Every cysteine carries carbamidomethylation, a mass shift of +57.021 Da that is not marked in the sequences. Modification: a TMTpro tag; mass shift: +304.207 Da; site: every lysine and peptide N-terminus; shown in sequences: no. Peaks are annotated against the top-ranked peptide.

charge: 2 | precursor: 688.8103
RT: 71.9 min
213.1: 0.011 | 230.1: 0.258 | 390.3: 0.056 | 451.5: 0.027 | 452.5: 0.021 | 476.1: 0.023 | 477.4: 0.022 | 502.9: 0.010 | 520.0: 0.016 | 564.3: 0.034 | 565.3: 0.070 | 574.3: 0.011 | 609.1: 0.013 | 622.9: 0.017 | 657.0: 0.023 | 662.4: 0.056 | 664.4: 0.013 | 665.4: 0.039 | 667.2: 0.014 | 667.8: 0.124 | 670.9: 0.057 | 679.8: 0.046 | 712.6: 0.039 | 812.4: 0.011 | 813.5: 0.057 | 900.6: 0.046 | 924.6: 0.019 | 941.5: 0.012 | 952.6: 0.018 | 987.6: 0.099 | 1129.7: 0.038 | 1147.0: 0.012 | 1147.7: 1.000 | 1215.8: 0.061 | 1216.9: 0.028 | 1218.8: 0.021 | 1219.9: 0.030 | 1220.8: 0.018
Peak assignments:
| m/z | ion |
|---|---|
| 1147.7 | b7 |
| 230.1 | y2 |
| 987.6 | b6 |
| 565.3 | b2 |
| 813.5 | b4 |
| 390.3 | y3 |
| 900.6 | b5 |
| 712.6 | b3 |
| 665.4 | y6 |
| 1129.7 | b7-H2O |
| 564.3 | y5 |
| 477.4 | y4 |
Candidate: MEFTSSCPN - near certain, 99%
Precursor mass error: -0.9 ppm | Share of listed intensity explained: 71% | Bond coverage: 6 of 8 | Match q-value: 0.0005 | From protein: Beta-crystallin A1 (Cryba1, P02525) | Residues: 29-37 | Species: Mus musculus | Termini: one end was not made by the enzyme

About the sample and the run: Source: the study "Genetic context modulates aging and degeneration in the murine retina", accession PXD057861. Taxonomy: Mus musculus. The sample was digested using trypsin. The fragmentation method was CID, and the measurements were made on Orbitrap Eclipse. Fragment tolerance: 0.5 m/z.